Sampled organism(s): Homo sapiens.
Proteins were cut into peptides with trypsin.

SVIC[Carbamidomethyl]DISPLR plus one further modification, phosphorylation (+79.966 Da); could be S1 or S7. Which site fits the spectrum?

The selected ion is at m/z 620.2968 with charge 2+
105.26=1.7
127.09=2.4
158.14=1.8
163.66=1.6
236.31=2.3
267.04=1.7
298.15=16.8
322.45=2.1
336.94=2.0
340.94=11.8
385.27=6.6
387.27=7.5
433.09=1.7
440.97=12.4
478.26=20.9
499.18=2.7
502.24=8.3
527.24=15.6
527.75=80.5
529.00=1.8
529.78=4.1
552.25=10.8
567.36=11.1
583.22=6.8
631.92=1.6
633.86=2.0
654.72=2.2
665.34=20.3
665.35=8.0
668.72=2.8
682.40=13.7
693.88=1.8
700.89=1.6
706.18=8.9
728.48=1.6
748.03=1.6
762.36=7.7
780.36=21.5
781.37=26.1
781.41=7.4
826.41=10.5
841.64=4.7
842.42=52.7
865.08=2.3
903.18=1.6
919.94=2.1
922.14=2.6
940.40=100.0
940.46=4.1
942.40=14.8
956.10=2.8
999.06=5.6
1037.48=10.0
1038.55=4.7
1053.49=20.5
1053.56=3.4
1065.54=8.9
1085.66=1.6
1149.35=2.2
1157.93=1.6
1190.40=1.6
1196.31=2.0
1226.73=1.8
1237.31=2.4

The ion evidence from y6 at 780.36, y7 at 940.40 and y8 at 1053.49 matches a modified S7 and not a modification on S1. SVIC[Carbamidomethyl]DIS[Phospho]PLR, with S7 as the site.

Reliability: very high, 99%
What each peak is:
mz,ion
478.26,y8-H3PO4^2+
527.24,y8^2+
552.25,y4
567.36,y5-H3PO4
665.34,y5
762.36,y6-H2O
780.36,y6
842.42,y7-H3PO4
940.40,y7
1053.49,y8